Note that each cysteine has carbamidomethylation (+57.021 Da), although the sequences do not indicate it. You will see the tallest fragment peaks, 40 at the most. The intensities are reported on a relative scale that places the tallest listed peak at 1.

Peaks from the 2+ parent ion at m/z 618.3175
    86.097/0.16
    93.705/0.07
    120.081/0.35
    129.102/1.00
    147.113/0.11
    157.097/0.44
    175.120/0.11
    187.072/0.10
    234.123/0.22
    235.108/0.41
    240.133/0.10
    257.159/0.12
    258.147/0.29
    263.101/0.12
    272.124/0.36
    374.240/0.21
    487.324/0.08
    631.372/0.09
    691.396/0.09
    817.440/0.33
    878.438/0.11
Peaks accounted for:
ion	m/z
y_1 +K	147.113
y_3 +VQ	374.240
y_4 +I	487.324
y_6 +GS	631.372
y_8 +GE	817.440
b_2 +GV	157.097
b_3 +D	272.124
y_2-18	257.159
y_2-17	258.147
a_2	129.102
internal GE	187.072
internal DF-28	235.108
internal DF	263.101
imm L/I	86.097
imm F	120.081
Peptide call: GVDFGEGSIVQK [99%]
Theoretical neutral mass: 1234.6194 Da | Error: +0.9 ppm | Bonds covered: 7 of 11

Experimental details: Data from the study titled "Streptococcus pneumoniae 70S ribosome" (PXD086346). The sample under study is from Streptococcus pneumoniae TIGR4. Sample conditions: strain: TIGR4; material: purified 70S ribosome; genotype: wild type; extract: in-gel trypsin digest, three gel slices. The enzyme used for digestion was trypsin. Instrument = Q Exactive HF.